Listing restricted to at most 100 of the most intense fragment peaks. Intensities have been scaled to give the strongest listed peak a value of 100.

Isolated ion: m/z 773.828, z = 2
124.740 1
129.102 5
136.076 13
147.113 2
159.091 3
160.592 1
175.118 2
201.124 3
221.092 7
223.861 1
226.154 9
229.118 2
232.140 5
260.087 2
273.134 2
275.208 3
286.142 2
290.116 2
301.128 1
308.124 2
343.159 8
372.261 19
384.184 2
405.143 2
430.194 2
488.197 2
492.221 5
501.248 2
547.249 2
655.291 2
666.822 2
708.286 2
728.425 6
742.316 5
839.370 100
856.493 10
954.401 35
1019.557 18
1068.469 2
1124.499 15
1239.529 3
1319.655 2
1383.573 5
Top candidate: YGSDGLDPSYMEGR 0.99
PTMs: none
Monoisotopic mass: 1545.6406 Da
Intensity explained: 67%
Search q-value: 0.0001
Neutral mass: 1545.641 Da
Residues the ladder does not order: G5-L6, M11-E12
Annotation:
Y immonium: 136.076
y1: 175.118
LD-CO internal: 201.124
b2: 221.092
LD internal: 229.118
y2: 232.140
GSD internal: 260.087
DGL internal: 286.142
b3-H2O: 290.116
b3: 308.124
b4-H2O: 405.143
y4: 492.221
y5: 655.291
b7: 708.286
y6: 742.316
y7: 839.370
y8: 954.401
y10: 1124.499
y11: 1239.529
y13: 1383.573

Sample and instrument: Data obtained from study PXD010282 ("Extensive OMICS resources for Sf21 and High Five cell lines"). The study's record names Spodoptera frugiperda and Trichoplusia ni. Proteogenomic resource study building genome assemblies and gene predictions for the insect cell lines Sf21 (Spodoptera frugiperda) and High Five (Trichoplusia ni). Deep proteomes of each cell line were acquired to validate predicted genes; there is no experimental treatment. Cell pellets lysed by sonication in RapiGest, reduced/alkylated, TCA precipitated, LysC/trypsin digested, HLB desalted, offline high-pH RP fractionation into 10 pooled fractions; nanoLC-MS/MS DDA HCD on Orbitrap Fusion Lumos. Recorded for this sample: strain: High Five; material: cells; extract: tryptic peptides, high pH reversed-phase prefractionated; method: MaxQuant Andromeda peak list, HCD FTMS. Proteins were cut into peptides with trypsin. Peaks come from MaxQuant's processed lists, in which most multiply charged fragments are given as 1+.